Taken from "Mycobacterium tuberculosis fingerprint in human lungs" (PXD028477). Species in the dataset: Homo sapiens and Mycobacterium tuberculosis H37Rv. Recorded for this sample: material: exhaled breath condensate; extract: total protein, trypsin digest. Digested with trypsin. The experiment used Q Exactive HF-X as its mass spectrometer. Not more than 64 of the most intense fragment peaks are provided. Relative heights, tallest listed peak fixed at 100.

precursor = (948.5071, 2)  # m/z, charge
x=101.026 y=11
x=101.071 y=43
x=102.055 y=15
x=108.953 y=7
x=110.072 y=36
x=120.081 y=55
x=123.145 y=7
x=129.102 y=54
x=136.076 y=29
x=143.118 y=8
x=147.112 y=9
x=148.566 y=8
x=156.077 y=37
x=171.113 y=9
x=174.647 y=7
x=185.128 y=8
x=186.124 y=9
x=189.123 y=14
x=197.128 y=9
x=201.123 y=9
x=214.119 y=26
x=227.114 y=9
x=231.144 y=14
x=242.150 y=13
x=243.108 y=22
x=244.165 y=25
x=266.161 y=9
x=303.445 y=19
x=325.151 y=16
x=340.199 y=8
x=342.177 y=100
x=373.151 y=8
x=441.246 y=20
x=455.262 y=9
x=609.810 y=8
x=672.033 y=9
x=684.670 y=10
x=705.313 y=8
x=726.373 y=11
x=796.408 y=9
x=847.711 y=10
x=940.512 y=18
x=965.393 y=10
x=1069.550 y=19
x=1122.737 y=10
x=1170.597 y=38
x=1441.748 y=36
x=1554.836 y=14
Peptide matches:
1) VNQIGTLTETLDAVTLAH [0.99]
Molecular formula: C82H138N22O29 | Mass error: -0.2 ppm | Protein match: Enolase (eno, P9WNL1) | Location: 336-353 | Neutral mass: 1895.000 Da | Order taken from the database: V1-N2, G5-L7, T10-L11, D12-V14
Fragment annotation:
| m/z | ion |
|---|---|
| 342.177 | b3+ |
| 101.071 | immonium Q |
| 1170.597 | y11+ |
| 156.077 | y1+ |
| 110.072 | immonium H |
| 1441.748 | y14+ |
| 214.119 | b2+ |
| 243.108 | internal NQ |
| 441.246 | y4+ |
| 1069.550 | y10+ |
| 940.512 | y9+ |
| 325.151 | b3-NH3+ |
| 102.055 | immonium E |
| 1554.836 | y15+ |
| 242.150 | internal QI |
| 726.373 | y7+ |
| 171.113 | internal IG |
| 186.124 | a2+ |
| 455.262 | b4+ |
| 201.123 | internal VT |
| 227.114 | y2+ |
| 340.199 | y3+ |
| 143.118 | internal IG-CO |
| 185.128 | internal LA |